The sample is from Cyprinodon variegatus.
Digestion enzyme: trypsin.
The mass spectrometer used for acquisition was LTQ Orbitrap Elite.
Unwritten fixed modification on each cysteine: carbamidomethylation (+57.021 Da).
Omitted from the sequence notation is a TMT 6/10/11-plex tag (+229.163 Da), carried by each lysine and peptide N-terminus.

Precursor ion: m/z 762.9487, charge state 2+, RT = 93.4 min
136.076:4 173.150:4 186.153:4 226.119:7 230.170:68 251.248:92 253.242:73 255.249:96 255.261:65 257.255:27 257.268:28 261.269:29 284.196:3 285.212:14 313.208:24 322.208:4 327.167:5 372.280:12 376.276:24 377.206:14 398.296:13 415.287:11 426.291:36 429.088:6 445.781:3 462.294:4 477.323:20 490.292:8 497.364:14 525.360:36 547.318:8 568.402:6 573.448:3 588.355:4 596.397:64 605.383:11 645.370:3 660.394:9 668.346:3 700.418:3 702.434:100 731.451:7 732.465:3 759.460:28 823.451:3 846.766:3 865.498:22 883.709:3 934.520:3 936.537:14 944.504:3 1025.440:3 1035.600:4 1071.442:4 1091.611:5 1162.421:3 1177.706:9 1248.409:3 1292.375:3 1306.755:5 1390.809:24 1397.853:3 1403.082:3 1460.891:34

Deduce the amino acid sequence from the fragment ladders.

In neutral form, the 2+ precursor at m/z 762.9487 has a mass of 1523.883 Da.

In the y series, reading runs from the C-terminus and begins at water plus a proton (19.018):
y1 376.276: +357.258 = K(+229.16)
y2 477.323: +101.047 = T
y3 605.383: +128.060 = Q
y4 702.434: +97.051 = P
y5 865.498: +163.064 = Y
y6 936.537: +71.039 = A
y7 1035.600: +99.063 = V
From the final y ion to the full peptide (MH+): 489.29 = possibly L/I + M(+15.99), or P + Y, after taking off the terminal +229.16

b ions, from the N-terminus, starting at a proton (1.007):
b1 377.206: +376.199 = M(+15.99) with the terminal +229.16
b2 490.292: +113.086 = L/I
b4 660.394: +170.102 = possibly A + V, or G + L/I
b5 823.451: +163.057 = Y

The matching peptide is M(ox)LVAYPQTK; 1523.879 Da is its calculated mass. These steps cannot tell L from I.

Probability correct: 0.99
Peak assignments: y1 = 376.28, y2 = 477.32, y3 = 605.38, y4 = 702.43, y5 = 865.50, y6 = 936.54, y7 = 1035.60, b1 = 377.21, b2 = 490.29, b4 = 660.39, b5 = 823.45, y3-NH3 = 588.36, b2-CH4SO = 426.29, b3-CH4SO = 525.36, b4-CH4SO = 596.40, b5-CH4SO = 759.46, a2 = 462.29, internal-LVA = 284.20, internal-PQT = 327.17, imm(Y) = 136.08, cleaved tag = 230.17